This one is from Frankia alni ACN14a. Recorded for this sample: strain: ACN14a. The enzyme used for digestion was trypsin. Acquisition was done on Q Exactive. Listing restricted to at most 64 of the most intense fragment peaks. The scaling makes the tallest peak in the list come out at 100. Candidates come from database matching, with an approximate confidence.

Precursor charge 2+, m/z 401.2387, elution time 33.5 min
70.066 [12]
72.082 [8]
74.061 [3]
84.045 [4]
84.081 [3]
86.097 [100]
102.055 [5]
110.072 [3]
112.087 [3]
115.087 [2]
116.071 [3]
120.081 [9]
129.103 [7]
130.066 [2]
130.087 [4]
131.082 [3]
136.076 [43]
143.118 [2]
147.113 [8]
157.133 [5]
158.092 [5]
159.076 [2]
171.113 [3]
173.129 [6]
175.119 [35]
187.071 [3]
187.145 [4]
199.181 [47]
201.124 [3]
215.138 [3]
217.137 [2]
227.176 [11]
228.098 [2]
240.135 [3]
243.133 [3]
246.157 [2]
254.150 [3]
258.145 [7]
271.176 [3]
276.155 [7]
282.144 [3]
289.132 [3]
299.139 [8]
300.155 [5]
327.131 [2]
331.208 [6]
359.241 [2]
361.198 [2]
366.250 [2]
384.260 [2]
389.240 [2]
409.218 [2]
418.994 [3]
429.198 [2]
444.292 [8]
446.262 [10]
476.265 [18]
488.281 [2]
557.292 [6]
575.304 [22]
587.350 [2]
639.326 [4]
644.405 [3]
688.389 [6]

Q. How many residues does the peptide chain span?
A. Residues: 7.

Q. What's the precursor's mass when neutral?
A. The m/z less the proton mass (1.00728), all multiplied by 2, is 800.463 Da.

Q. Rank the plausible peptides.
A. LLEGLEK (0.99)

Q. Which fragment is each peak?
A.
147.113 y1
276.155 y2
389.240 y3
446.262 y4
575.304 y5
688.389 y6
227.176 b2
129.103 y1-H2O
130.087 y1-NH3
258.145 y2-H2O
557.292 y5-H2O
199.181 a2
143.118 internal GL-CO
159.076 internal EG-CO
171.113 internal GL
187.071 internal EG
215.138 internal LE-CO
243.133 internal LE
282.144 internal LEG-H2O
300.155 internal LEG
429.198 internal EGLE
84.045 E-H2O immonium
84.081 K-NH3 immonium
86.097 L/I immonium
102.055 E immonium

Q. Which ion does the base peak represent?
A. That's L/I immonium at m/z 86.097, in other words the immonium ion of leucine or isoleucine.

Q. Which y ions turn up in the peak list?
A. y1, y2, y3, y4, y5 and y6.

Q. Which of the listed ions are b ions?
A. b2.